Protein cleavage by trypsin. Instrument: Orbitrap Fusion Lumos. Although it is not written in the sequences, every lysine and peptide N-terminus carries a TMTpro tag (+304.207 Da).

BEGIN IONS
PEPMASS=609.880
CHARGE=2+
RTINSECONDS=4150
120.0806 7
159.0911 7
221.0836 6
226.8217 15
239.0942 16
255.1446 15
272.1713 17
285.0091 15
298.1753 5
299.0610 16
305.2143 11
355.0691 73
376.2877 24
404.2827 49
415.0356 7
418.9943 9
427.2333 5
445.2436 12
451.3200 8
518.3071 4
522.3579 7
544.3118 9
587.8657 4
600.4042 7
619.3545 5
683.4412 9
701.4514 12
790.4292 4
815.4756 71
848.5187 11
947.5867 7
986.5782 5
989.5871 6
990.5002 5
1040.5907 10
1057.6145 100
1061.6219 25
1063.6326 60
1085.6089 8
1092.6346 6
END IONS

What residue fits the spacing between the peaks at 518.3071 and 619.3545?
The gap comes to 101.0474. The residue that fits is threonine (T), residue mass 101.0477.

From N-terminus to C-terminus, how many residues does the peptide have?
The peptide is 8 residues long.

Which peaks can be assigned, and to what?
272.17 [y2 +PR] | 518.31 [y4 +FV] | 619.35 [y5 +T] | 815.48 [y7 +PV] | 404.28 [b1 +V] | 600.40 [b3 +PV] | 701.45 [b4 +T] | 848.52 [b5 +F] | 947.59 [b6 +V] | 255.14 [y2-NH3] | 683.44 [b4-H2O] | 376.29 [a1] | 298.18 [int PVT] | 445.24 [int PVTF] | 544.31 [int PVTFV] | 120.08 [imm F] | 305.21 [intact tag]

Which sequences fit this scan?
VPVTFVPR [very high]

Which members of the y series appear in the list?
y2, y4, y5 and y7.